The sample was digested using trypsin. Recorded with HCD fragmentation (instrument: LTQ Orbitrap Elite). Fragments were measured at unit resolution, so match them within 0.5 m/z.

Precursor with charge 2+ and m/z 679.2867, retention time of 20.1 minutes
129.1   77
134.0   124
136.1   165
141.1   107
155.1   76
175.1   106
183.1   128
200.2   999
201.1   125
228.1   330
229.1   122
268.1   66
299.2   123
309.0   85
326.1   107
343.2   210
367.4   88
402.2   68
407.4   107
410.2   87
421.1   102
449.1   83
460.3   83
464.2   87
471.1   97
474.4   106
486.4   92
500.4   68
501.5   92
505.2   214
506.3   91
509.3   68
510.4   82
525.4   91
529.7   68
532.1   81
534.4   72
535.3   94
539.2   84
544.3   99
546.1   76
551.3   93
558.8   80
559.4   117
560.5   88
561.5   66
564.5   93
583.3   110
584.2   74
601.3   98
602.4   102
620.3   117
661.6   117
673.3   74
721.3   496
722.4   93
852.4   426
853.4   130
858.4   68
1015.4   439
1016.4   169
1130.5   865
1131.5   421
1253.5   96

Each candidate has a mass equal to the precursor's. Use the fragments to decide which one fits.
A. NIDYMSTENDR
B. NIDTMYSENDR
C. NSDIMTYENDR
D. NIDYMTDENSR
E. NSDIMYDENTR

NIDYMTDENSR, listed as D.

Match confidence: 99%
Labelled peaks: 136.1 is immonium Y, 175.1 is y1, 200.2 is a2, 228.1 is b2, 326.1 is b3-NH3, 343.2 is b3, 505.2 is y4, 620.3 is y5, 721.3 is y6, 722.4 is y6 isotope, 852.4 is y7, 1015.4 is y8, 1016.4 is y8 isotope, 1130.5 is y9, 1131.5 is y9 isotope